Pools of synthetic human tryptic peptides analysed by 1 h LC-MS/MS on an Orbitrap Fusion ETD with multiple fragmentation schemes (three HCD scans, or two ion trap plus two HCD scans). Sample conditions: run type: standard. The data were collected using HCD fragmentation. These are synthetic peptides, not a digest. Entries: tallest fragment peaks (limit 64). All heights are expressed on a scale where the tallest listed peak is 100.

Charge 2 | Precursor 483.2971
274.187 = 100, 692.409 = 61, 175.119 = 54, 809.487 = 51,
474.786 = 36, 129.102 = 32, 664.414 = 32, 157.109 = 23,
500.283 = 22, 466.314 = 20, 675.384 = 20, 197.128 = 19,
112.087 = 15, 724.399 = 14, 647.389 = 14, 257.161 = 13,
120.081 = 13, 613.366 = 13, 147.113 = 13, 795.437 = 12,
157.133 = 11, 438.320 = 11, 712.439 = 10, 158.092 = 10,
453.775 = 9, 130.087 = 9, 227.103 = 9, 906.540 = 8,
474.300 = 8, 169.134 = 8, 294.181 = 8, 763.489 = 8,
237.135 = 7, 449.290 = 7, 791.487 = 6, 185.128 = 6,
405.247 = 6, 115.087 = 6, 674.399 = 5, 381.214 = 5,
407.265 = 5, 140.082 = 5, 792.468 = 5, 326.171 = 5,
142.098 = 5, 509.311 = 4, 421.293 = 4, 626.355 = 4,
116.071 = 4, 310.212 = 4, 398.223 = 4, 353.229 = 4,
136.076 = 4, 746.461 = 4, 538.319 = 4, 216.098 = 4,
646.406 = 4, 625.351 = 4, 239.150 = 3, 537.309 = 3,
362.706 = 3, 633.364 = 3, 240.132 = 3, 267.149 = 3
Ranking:
1. RPVIPEVR [high, 99%]
PTMs: none
Molecular formula: C43H76N14O11
Calculated mass: 964.5818 Da
Precursor error: -2.2 ppm
Share of listed intensity explained: 69%
Cleavages seen: 6 of 7
Order not shown by the fragments: P5-E6
Peaks accounted for: 112.087 -> immonium R-NH3, 157.109 -> y1-H2O, 158.092 -> y1-NH3, 169.134 -> internal PV-CO, 175.119 -> y1, 197.128 -> internal PV, 227.103 -> internal PE, 237.135 -> b2-NH3, 257.161 -> y2-NH3, 274.187 -> y2, 310.212 -> internal PVI, 326.171 -> internal PEV, 353.229 -> b3, 405.247 -> y7 2+, 407.265 -> internal PVIP, 438.320 -> a4, 449.290 -> b4-NH3, 466.314 -> b4, 474.786 -> parent-NH3 2+, 500.283 -> y4, 613.366 -> y5, 664.414 -> a6, 674.399 -> b6-H2O, 675.384 -> b6-NH3, 692.409 -> b6, 712.439 -> y6, 792.468 -> y7-NH3, 809.487 -> y7